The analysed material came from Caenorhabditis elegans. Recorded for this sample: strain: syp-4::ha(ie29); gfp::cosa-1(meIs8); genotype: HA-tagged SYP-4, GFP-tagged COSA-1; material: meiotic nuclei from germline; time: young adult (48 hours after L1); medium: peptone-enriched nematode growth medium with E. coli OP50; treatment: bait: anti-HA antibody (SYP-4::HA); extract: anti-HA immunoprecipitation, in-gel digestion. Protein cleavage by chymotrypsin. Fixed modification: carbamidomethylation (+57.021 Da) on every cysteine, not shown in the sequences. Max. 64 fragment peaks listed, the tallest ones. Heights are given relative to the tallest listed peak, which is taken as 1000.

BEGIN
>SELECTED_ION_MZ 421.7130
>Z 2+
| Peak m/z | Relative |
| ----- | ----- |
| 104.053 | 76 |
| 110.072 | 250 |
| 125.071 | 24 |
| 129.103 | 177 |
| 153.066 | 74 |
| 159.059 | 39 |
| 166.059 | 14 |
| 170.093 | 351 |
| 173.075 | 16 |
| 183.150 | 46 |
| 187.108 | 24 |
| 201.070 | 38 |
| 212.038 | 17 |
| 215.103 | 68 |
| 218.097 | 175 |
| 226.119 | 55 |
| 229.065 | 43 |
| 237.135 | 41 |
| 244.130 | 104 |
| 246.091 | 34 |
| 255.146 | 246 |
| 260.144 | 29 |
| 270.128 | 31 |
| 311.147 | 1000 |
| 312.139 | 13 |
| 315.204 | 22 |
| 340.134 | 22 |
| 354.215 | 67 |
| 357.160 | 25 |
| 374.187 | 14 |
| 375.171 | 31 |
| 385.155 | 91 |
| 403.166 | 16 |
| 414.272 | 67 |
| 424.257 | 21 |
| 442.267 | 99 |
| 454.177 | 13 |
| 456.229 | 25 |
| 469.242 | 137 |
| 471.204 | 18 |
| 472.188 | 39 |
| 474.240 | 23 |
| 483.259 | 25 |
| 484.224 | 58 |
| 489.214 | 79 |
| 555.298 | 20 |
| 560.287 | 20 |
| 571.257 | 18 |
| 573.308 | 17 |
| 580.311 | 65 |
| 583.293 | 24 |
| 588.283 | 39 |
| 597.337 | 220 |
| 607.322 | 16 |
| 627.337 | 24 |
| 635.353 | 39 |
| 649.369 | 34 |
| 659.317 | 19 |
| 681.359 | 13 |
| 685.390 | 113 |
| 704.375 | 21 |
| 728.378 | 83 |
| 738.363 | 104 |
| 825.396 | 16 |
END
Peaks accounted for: imm. H at 110.072 | y2 at 255.146 | y5 at 597.337 | a2 at 218.097 | y4 at 469.242 | int(KDVV) at 442.267 | y6 at 728.378 | b4 at 489.214 | imm. M at 104.053 | y3 at 354.215 | y5-NH3 at 580.311 | y4-H2O++ at 226.119 | b2-NH3 at 229.065 | y2-H2O at 237.135 | b5 at 588.283 | b4-NH3 at 472.188 | b2 at 246.091 | int(MKD) at 375.171 | b3-NH3 at 357.160 | int(MKDV) at 474.240 | a5 at 560.287 | b4-H2O at 471.204 | b5-NH3 at 571.257 | b3 at 374.187
Suggested sequence: NMKDVVH
Estimated confidence: 99%
Mods: none
Elemental formula: C35H59N11O11S
Precursor mass error: -0.2 ppm
Share of listed intensity explained: 40%
Cleavages seen: 5 of 6
Species: Caenorhabditis elegans
Measured neutral mass: 841.411 Da
Termini: one end was not made by the enzyme